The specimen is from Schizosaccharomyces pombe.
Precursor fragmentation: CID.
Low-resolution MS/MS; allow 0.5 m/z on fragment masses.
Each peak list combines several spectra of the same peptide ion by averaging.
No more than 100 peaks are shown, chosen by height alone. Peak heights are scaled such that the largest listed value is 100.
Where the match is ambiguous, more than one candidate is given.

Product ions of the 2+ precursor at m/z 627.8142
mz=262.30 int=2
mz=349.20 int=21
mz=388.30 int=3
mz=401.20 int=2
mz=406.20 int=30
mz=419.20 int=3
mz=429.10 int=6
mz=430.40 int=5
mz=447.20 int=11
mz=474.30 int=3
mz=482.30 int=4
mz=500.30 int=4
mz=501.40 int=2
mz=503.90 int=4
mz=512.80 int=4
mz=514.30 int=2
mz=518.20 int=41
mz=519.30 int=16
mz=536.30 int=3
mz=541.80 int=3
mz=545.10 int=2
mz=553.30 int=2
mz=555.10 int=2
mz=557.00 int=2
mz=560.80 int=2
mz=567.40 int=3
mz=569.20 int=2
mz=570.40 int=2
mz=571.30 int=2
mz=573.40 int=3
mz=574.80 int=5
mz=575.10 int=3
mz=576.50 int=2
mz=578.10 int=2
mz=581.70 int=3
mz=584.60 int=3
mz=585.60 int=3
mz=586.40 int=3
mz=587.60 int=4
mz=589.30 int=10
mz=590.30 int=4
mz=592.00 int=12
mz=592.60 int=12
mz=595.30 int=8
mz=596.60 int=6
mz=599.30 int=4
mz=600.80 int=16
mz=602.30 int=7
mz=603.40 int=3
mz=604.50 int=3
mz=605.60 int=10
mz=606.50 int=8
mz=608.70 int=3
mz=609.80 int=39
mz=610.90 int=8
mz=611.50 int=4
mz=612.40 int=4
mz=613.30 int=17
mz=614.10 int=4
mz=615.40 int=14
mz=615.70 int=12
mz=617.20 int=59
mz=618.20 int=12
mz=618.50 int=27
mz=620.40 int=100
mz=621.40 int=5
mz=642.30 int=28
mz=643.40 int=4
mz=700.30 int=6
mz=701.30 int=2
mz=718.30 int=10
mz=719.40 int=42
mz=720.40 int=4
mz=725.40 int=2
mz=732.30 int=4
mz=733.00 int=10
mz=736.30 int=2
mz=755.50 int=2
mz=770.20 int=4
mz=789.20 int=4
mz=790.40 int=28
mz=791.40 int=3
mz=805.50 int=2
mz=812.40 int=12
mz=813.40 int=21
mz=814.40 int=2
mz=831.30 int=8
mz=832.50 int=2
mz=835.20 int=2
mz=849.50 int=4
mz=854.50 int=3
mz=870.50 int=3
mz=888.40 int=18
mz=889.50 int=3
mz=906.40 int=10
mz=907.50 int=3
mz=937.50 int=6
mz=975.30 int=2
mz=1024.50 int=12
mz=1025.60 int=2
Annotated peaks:
  349.20 y3
  406.20 y4
  447.20 b4-H2O
  518.20 b5-H2O
  519.30 y5
  536.30 b5
  602.30 y6-H2O
  617.20 b6-H2O
  618.20 b6-H2O isotope
  620.40 y6
  621.40 y6 isotope
  718.30 b7-H2O
  719.40 y7
  720.40 y7 isotope
  736.30 b7
  790.40 y8
  791.40 y8 isotope
  849.50 b8
  888.40 b9-H2O
  889.50 b9-H2O isotope
  906.40 b9
  907.50 b9 isotope
  937.50 y9
  1024.50 y10
  1025.60 y10 isotope
Candidates, best first:
  ETSFAVTIGSDK: almost certain, 99%
Formula: C54H87N13O21
Theoretical neutral mass: 1253.6139 Da
Intensity explained: 50%
Bond coverage: 8 of 11
Taxon: Schizosaccharomyces pombe